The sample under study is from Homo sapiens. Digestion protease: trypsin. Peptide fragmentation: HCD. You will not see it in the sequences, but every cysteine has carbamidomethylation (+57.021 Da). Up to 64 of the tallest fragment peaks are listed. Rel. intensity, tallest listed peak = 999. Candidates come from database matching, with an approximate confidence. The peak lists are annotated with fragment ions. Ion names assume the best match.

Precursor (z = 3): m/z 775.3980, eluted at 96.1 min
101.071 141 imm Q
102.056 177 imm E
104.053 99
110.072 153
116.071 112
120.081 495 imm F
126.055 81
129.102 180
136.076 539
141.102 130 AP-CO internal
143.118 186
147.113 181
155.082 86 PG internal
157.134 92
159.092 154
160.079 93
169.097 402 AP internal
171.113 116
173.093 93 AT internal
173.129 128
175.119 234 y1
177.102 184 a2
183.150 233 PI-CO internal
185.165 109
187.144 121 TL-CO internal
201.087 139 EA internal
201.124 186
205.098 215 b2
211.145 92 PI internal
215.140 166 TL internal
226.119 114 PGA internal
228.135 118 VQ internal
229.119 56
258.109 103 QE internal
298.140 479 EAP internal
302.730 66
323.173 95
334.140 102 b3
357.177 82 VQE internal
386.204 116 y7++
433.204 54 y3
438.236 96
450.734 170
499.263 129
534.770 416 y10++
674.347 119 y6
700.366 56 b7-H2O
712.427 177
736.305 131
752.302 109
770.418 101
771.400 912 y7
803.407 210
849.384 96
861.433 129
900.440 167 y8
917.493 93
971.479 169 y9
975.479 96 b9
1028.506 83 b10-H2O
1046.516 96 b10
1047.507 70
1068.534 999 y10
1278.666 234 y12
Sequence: GFEATLVQEAPIPAEPGALQ[Deamidated]ER
Reliability: 99%
PTMs: deamidation on Q20
Formula: C103H162N26O35
Calculated monoisotopic mass: 2323.1696 Da
Precursor mass error: +1.1 ppm
Protein: Envoplakin (EVPL, Q92817)
Location: 650-671
Protein's organism: Homo sapiens